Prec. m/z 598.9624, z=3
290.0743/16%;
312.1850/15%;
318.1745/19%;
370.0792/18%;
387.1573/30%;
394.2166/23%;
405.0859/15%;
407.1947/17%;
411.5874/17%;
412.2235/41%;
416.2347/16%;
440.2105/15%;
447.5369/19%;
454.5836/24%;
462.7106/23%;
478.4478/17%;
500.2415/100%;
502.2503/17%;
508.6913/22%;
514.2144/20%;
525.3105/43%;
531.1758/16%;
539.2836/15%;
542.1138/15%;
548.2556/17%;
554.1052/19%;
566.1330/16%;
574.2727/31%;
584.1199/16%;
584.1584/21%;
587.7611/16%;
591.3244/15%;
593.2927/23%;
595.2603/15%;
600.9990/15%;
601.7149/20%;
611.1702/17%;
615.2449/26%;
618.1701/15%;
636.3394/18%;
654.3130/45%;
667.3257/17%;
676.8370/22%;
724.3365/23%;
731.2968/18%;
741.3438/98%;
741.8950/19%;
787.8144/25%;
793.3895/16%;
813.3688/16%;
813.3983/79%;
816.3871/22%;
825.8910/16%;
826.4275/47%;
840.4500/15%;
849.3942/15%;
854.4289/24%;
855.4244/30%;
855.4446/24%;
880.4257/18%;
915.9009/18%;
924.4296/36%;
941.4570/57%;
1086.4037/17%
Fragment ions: 500.2415 b_4, 741.3438 b_7, 813.3983 y_6, 941.4570 y_7, 654.3130 b_6, 525.3105 y_4, 412.2235 y_3, 924.4296 y_7-NH3, 387.1573 b_3, 854.4289 b_8, 394.2166 y_3-H2O, 593.2927 precursor-NH3+++, 462.7106 y_7-NH3++, 816.3871 b_14-NH3++, 636.3394 y_5-NH3, 407.1947 y_6++
Proposed sequence: DRDLPGSLQC[+57.0215]QLQHK
Posterior probability: 0.99
Alternative assignments: -
Elemental formula: C74H123N25O25S | Mass error: -10.5 ppm | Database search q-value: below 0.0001 | Order taken from the database: D1-D3, P5-G6, C10-Q11, Q13-K15

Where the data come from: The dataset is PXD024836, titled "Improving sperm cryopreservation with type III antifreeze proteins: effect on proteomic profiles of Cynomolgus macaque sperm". The protease used was trypsin. Spectrometer: timsTOF Pro.